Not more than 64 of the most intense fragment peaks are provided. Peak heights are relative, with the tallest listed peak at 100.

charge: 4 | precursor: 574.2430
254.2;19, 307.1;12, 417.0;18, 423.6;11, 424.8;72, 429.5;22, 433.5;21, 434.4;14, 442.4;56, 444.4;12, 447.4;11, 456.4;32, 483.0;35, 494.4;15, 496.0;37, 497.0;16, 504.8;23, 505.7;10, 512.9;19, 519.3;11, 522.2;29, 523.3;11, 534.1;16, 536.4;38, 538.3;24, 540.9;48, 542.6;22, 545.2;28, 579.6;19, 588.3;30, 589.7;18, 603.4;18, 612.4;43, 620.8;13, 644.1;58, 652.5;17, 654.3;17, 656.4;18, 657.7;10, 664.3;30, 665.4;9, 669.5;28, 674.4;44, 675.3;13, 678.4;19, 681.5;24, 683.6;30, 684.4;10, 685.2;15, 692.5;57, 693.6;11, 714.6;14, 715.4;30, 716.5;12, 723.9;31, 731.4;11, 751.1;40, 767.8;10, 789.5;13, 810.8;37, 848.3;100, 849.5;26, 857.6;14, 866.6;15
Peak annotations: 307.1 -> y2 +C(cam)K; 664.3 -> y5 +GYH; 751.1 -> y6 +S; 848.3 -> y7 +P; 424.8 -> y7++; 612.4 -> y10++ +SQC(cam); 692.5 -> y11++ +C(cam); 810.8 -> y14++ +GT(-h2o)P; 540.9 -> y14+++; 254.2 -> b2 +RP; 545.2 -> b4 +YQ; 674.4 -> b5 +E; 456.4 -> b8++ +GT(-h2o)P; 536.4 -> b9++ +C(cam); 579.6 -> b10++ +S; 644.1 -> b11++ +Q; 723.9 -> b12++ +C(cam); 665.4 -> y5 isotope; 675.3 -> b5 isotope; 849.5 -> y7 isotope
Assignment: RPYQEGT(-h2o)PC(cam)SQC(cam)PSGYHC(cam)K [85%]
Mods: dehydration on T7, carbamidomethylation on C9, carbamidomethylation on C12 and carbamidomethylation on C18
Calculated monoisotopic mass: 2292.9463 Da
Mass error: -1.5 ppm
Matched intensity: 48%
Bond coverage: 11 of 18
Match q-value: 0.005
Protein: Peptidase inhibitor 16 (PI16, Q6UXB8)
Protein positions: 175-193
Protein's organism: Homo sapiens
Stretches of unproven order: R1-P2, Y3-Q4, G6-P8, G15-H17, C18-K19

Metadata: This sample is of Homo sapiens origin. Experimental condition: material: blood plasma, immunodepleted of 14 abundant proteins. The peptides come from proteins digested with trypsin. Instrument and fragmentation method: LTQ Orbitrap Elite, CID. Fragment tolerance: 0.5 m/z.